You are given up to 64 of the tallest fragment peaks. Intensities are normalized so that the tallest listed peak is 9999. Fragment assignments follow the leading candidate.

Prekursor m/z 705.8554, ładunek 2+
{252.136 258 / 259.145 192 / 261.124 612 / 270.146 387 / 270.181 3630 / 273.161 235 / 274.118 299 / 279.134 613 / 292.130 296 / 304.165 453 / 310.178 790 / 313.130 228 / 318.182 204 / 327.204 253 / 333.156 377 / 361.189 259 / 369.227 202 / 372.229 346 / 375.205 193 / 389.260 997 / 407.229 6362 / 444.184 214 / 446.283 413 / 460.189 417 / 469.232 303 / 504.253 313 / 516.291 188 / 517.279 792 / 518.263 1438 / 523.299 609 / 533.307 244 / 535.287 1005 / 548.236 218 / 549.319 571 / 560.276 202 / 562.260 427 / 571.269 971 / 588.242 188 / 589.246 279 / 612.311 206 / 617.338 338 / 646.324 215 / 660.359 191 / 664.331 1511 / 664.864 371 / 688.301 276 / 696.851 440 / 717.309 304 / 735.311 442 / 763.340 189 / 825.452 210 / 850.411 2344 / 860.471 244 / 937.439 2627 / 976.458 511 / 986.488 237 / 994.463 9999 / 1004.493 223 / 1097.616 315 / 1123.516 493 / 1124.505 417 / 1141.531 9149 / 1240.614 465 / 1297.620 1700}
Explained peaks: y(2) +YK at 310.178; y(3) +P at 407.229; y(4) +Q at 535.287; y(5) +E at 664.331; y(6) +W at 850.411; y(7) +S at 937.439; y(8) +G at 994.463; y(9) +F at 1141.531; y(9)++ at 571.269; y(11) +GV at 1297.620; b(3) +LGV at 270.181; b(9) at 1004.493; y(4)-H2O at 517.279; y(4)-NH3 at 518.263; y(5)-H2O at 646.324; y(8)-H2O at 976.458; y(9)-H2O at 1123.516; y(9)-NH3 at 1124.505; y(9)-H2O++ at 562.260; p-H2O++ at 696.851; PY internal at 261.124; SW internal at 274.118; FGS internal at 292.130; GVF internal at 304.165; GVFG internal at 361.189
Proposed sequence: LGVFGSWEQPYK [very high, 99%]
Modifications: none
Molecular formula: C68H95N15O18
Monoisotopic mass: 1409.6980 Da
Precursor error: -1.2 ppm
Share of listed intensity explained: 79%
Cleavages seen: 9 of 11
Protein: Isoleucine--tRNA ligase (ileS, A0AAE6FV03)
Location: 154-165
Precursor neutral mass: 1409.696 Da
Order not fixed by the main ion series: G2-V3, Y11-K12

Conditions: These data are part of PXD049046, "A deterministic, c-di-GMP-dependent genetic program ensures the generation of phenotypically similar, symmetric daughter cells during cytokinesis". Sample from Myxococcus xanthus. Sample details: material: cells; treatment: biotin 100 µM and cephalexin 35 µg/ml; time: 4 h; medium: 1% CTT liquid medium; extract: streptavidin enrichment of biotinylated proteins, on-bead tryptic digest. Proteolysis was carried out with trypsin. The mass spectrometer used was Orbitrap Exploris 480, with HCD as the fragmentation method.